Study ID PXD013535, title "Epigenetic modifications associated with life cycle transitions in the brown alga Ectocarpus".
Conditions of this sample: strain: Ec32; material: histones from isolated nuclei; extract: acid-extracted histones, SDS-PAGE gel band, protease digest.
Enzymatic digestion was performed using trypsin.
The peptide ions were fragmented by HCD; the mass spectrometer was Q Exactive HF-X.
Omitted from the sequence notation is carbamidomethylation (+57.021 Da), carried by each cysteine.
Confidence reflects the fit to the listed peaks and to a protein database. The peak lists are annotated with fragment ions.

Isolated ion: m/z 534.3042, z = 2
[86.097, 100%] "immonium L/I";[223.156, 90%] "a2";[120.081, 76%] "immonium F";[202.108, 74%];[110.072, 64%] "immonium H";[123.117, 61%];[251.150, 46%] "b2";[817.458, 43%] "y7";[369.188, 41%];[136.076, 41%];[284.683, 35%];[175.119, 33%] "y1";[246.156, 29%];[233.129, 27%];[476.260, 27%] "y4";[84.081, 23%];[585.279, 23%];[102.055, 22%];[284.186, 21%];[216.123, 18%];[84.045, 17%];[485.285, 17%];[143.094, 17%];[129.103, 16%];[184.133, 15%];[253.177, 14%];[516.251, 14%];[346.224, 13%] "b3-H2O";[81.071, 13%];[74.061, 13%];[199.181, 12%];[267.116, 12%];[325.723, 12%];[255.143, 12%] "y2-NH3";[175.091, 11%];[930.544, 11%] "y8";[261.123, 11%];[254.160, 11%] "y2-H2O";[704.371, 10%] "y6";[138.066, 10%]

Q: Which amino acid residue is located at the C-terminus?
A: The residue is arginine (R).

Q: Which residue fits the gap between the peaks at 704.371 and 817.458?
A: The peaks are 113.087 apart, matching leucine or isoleucine (L/I) with residue mass 113.084.

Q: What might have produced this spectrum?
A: HILLDGFPR
Probability correct: 0.99
Other possibilities: none close

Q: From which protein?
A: GTP:AMP phosphotransferase, mitochondrial (Esi_0091_0096, D7G8S6), residues 117 to 125.

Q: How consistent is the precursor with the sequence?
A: The computed m/z is 534.3035; the error is therefore +1.4 ppm.